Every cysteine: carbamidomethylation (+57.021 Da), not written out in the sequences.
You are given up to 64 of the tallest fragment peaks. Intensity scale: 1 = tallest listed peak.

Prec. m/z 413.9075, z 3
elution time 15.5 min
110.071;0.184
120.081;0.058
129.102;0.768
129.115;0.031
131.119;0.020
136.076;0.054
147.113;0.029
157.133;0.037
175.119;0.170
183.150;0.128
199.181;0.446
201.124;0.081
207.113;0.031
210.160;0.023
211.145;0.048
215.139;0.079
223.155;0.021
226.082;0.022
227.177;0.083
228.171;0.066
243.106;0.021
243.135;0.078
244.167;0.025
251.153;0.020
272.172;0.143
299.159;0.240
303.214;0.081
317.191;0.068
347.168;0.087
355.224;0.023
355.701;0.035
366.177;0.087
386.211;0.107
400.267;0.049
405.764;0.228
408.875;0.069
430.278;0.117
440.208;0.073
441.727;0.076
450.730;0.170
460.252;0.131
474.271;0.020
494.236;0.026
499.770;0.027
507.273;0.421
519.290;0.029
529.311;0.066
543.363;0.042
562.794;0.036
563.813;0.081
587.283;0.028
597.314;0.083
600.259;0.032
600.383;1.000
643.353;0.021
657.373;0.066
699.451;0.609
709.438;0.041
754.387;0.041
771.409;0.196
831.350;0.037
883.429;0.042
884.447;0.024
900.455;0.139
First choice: LIIENQEKPR (secure, 99%)
Elemental formula: C54H94N16O17
Theoretical neutral mass: 1238.6983 Da
Share of listed intensity explained: 31%
Bonds covered: 9 of 9
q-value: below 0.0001
Observed mass: 1238.701 Da
Order taken from the database: none
Peaks accounted for: a2 199.181; y8^2 507.273; y6 771.409; y7^2 450.730; y1 175.119; y2 272.172; y7 900.455; y6^2 386.211; b2 227.177; y9^2 563.813; y7-H2O^2 441.727; y4 529.311; y5 657.373; y3 400.267; y7-NH3 883.429; y6-NH3 754.387; R immonium 129.115

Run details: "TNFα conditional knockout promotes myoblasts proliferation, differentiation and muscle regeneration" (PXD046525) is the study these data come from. Taxonomy: Mus musculus. The sample: material: primary myoblasts; genotype: floxed control (Tnf flox); time: 2 days differentiation; extract: nuclear protein fraction. The protease used was trypsin. Which instrument and fragmentation? Orbitrap Exploris 480 and HCD.